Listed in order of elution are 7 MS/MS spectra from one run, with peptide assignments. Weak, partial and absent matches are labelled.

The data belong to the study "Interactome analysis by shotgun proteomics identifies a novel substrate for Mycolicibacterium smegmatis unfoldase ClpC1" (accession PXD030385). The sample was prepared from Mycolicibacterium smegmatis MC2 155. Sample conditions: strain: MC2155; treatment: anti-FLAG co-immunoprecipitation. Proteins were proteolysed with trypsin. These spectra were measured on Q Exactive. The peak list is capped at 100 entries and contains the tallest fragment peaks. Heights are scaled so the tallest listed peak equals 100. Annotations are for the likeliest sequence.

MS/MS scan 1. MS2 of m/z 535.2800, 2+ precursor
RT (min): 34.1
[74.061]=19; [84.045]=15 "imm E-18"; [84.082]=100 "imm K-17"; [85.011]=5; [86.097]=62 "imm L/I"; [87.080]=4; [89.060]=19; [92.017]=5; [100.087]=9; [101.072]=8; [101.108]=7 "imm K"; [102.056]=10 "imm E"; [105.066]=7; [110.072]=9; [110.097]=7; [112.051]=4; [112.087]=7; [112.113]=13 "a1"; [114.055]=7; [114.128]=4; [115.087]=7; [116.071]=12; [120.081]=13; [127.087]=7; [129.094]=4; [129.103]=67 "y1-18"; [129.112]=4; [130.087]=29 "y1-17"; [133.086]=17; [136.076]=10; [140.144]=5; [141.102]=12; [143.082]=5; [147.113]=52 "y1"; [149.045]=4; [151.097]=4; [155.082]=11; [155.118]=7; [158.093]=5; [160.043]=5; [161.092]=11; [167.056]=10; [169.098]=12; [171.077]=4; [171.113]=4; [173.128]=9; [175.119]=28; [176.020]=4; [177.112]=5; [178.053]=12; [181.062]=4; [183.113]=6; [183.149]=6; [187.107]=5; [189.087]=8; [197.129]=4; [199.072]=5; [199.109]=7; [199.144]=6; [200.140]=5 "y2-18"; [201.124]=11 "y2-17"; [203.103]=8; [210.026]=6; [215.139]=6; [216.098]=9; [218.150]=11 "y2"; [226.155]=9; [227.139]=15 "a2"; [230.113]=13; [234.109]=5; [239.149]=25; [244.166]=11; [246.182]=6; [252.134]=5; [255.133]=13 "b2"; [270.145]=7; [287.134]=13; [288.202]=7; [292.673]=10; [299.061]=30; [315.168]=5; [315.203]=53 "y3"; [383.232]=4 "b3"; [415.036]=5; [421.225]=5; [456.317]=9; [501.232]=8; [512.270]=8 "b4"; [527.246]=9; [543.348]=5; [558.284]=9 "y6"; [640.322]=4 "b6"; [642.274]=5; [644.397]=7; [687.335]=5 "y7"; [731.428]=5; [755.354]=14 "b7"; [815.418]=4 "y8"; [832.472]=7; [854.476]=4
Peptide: [+26.0157]-IDKEGADPAK (85%)

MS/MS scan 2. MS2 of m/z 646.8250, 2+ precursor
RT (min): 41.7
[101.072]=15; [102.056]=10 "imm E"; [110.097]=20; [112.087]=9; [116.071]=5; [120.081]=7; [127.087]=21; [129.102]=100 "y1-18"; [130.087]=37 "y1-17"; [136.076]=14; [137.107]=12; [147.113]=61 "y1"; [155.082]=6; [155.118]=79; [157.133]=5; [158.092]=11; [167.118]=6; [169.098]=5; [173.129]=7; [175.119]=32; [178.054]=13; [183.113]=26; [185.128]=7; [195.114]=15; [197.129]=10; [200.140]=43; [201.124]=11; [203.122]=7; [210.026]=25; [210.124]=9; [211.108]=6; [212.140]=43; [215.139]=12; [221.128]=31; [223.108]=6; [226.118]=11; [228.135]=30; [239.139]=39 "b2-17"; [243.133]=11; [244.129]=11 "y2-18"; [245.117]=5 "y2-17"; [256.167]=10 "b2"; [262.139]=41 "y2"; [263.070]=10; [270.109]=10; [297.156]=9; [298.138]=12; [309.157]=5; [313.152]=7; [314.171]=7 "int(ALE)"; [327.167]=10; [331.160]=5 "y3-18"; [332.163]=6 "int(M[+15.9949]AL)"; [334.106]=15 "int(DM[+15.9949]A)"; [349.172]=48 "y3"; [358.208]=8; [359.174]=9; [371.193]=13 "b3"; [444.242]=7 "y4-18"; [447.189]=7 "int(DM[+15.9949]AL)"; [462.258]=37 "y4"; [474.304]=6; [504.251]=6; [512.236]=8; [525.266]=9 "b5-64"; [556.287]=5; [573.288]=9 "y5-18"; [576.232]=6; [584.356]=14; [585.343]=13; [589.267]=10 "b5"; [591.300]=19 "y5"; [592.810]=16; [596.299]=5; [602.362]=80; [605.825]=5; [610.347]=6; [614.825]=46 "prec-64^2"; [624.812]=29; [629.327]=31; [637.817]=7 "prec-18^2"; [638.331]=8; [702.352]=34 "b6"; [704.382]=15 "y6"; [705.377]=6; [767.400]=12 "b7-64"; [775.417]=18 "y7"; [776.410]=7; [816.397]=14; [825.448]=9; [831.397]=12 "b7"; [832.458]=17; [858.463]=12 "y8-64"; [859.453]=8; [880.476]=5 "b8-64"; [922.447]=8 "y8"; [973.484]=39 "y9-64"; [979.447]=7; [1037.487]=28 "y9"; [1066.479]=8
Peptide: [+26.0157]-TKDM[+15.9949]ALELSDK (90%)

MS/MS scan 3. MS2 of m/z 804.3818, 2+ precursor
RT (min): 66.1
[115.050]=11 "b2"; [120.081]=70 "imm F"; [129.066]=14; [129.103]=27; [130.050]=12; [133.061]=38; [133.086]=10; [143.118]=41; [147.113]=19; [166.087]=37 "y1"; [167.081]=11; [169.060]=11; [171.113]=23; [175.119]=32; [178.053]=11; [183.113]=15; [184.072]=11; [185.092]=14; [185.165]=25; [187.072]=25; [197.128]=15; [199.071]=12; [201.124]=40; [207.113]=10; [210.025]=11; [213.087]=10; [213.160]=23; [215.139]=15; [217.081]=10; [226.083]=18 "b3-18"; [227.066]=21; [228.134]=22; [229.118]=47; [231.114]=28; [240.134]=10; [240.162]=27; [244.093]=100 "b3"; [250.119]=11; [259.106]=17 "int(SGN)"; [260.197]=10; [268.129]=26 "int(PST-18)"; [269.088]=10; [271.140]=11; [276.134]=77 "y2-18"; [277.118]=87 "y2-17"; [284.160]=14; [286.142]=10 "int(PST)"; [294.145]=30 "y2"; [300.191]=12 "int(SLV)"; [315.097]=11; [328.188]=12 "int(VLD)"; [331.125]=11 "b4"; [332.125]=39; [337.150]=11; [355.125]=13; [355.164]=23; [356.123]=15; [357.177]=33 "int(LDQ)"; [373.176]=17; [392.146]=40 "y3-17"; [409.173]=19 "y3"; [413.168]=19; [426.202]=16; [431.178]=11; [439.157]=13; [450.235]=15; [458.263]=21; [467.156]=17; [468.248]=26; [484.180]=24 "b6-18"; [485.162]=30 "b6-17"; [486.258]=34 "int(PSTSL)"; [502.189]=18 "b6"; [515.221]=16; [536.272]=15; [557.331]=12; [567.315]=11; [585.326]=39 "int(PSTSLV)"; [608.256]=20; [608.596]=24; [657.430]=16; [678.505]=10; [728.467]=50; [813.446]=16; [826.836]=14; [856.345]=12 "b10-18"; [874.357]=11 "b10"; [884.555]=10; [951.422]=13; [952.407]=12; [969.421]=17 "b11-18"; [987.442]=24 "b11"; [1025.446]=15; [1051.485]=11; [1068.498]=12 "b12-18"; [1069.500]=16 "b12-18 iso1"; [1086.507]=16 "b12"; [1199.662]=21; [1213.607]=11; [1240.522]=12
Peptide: GGESGNPSTSLVLDQF (99%)

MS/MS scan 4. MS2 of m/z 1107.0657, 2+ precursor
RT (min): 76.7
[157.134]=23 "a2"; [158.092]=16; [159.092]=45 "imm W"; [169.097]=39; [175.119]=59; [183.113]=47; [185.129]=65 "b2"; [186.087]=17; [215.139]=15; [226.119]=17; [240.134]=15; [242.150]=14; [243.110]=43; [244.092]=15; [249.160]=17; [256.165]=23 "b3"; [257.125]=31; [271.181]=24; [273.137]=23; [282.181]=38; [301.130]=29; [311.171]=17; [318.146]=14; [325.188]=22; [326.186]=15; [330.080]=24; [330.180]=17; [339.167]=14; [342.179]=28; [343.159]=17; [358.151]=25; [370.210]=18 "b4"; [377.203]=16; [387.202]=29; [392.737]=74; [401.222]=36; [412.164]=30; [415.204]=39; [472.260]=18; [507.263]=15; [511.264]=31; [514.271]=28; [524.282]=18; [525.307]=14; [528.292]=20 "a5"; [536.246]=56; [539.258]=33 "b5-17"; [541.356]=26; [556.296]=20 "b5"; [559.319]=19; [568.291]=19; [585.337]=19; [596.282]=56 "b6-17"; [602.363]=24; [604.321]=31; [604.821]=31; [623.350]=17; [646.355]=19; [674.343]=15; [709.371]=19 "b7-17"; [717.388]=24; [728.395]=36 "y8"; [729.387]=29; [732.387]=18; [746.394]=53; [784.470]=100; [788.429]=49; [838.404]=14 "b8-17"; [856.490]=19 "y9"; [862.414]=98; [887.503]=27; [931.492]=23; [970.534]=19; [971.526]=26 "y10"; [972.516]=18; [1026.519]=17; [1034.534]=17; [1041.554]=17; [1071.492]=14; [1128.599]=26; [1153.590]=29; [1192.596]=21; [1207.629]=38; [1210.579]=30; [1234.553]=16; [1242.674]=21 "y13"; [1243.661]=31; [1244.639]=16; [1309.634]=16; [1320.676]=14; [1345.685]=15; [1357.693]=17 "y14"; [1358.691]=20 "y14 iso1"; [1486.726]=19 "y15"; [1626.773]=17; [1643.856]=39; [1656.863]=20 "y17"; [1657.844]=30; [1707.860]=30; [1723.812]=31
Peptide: IAANWGLEDGTIDKPAINGAVS isolated at M+1 (90%)

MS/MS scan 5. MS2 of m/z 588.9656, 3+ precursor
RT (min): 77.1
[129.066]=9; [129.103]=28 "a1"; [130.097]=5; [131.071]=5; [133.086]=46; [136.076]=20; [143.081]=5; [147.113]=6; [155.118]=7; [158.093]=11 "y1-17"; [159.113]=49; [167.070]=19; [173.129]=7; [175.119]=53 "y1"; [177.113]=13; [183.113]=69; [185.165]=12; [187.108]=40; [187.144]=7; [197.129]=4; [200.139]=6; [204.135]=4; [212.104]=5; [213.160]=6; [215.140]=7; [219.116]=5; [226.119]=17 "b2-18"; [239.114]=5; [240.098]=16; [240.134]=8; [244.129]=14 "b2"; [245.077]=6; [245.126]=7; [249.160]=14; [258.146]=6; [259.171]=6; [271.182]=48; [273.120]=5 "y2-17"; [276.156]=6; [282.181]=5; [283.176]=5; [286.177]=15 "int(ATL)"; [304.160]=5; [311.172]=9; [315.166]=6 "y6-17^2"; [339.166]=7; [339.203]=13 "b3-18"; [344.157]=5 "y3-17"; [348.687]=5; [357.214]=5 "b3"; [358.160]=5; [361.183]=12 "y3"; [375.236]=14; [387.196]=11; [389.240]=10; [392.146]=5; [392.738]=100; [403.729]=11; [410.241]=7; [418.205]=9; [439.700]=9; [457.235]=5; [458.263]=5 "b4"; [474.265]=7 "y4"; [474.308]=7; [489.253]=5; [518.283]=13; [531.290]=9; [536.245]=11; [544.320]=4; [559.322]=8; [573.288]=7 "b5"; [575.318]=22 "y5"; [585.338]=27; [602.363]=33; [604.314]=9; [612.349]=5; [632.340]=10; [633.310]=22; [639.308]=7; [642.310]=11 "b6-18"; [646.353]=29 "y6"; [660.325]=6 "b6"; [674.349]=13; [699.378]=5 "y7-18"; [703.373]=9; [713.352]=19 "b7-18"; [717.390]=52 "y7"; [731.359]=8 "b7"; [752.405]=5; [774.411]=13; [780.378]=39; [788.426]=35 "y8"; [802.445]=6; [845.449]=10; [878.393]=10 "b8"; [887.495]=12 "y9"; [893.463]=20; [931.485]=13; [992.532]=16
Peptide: [+57.0215]-VSITDSAM[+15.9949]VAAATLADR (65%)

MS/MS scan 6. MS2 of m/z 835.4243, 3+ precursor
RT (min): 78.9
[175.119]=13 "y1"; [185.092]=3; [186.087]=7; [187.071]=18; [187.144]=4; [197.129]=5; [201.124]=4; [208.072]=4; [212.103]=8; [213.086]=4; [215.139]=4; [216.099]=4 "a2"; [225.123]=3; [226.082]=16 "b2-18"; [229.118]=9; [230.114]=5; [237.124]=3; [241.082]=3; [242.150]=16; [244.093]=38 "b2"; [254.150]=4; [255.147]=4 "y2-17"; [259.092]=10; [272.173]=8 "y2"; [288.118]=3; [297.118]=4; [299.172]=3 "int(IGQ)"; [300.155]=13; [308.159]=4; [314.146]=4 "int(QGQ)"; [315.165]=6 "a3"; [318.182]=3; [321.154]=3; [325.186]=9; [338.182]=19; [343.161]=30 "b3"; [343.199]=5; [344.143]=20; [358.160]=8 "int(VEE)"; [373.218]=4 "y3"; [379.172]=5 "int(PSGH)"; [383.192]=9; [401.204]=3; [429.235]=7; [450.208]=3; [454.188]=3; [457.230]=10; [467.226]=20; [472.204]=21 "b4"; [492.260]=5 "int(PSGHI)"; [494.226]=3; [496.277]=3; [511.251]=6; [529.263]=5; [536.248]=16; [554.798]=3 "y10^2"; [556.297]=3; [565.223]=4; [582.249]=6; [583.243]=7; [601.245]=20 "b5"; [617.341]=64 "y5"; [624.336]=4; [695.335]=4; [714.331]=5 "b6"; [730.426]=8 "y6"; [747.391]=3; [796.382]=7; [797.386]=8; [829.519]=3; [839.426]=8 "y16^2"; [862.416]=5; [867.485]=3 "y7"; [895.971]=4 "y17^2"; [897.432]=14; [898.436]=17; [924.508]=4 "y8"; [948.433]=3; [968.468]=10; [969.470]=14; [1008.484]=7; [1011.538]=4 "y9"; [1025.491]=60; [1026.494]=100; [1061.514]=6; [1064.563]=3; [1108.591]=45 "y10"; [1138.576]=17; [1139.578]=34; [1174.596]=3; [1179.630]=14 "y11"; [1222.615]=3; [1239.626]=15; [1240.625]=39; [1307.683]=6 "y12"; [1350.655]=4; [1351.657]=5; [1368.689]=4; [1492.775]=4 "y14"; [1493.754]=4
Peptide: [+27.9949]-SQVEEIIGQGQQAPSGHIPFTPR (90%)

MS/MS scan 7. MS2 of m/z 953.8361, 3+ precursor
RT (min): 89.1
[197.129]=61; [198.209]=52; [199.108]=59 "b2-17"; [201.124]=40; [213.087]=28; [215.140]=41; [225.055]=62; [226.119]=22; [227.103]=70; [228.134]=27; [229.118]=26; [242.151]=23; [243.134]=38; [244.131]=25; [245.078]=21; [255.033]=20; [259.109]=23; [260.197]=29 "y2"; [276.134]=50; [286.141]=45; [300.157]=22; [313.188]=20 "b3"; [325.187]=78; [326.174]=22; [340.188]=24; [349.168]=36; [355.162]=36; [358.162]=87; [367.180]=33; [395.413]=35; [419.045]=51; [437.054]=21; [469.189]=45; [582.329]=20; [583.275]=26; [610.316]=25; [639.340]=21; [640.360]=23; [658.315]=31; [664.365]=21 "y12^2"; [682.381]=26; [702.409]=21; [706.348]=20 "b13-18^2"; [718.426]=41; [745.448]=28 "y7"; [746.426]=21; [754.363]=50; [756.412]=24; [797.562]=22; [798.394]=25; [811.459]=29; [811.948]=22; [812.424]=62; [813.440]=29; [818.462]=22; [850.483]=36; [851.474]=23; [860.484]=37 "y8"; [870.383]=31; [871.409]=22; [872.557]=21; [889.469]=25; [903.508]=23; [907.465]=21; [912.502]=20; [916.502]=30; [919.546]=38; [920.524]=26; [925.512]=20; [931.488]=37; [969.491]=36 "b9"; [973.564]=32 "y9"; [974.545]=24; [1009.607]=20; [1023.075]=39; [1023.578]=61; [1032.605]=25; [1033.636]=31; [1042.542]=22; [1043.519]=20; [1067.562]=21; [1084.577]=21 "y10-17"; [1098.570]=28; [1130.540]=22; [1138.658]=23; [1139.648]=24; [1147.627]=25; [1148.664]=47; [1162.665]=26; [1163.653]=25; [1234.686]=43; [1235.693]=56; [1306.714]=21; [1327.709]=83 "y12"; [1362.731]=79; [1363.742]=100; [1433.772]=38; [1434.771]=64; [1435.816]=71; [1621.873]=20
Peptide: SKPELGIEDPYSLTPEQLDAATELLK isolated at M+2 (85%)